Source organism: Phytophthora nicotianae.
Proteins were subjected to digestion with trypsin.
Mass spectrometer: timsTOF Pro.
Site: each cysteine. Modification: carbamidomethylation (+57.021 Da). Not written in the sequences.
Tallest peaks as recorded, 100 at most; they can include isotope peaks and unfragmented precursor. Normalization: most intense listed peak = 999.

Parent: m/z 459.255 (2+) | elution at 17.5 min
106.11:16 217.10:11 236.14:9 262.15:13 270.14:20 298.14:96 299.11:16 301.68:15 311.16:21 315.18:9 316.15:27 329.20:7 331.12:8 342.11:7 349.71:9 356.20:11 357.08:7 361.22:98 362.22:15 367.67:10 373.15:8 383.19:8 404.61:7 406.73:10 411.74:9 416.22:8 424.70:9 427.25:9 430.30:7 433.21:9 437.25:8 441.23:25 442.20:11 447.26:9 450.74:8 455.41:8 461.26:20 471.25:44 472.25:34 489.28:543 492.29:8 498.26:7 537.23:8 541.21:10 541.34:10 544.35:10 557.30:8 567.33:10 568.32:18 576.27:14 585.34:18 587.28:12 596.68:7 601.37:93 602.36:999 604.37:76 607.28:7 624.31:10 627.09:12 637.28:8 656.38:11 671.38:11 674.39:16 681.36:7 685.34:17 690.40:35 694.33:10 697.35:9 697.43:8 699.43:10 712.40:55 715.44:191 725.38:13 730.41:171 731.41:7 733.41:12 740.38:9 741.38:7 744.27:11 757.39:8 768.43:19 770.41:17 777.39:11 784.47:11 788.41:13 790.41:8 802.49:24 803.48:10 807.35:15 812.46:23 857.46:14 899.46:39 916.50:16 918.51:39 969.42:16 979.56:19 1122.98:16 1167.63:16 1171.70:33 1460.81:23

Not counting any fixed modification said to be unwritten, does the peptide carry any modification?
No.

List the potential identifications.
{"DSIIQVSR": "very strong"}

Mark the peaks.
262.15 → y2
361.22 → y3
489.28 → y4
602.36 → y5
301.68 → y5(2+)
715.44 → y6
802.49 → y7
316.15 → b3
557.30 → b5
585.34 → y5-NH3
697.43 → y6-H2O
349.71 → y6-NH3(2+)
784.47 → y7-H2O
298.14 → b3-H2O
725.38 → b7-H2O
362.22 → y3 isotope
803.48 → y7 isotope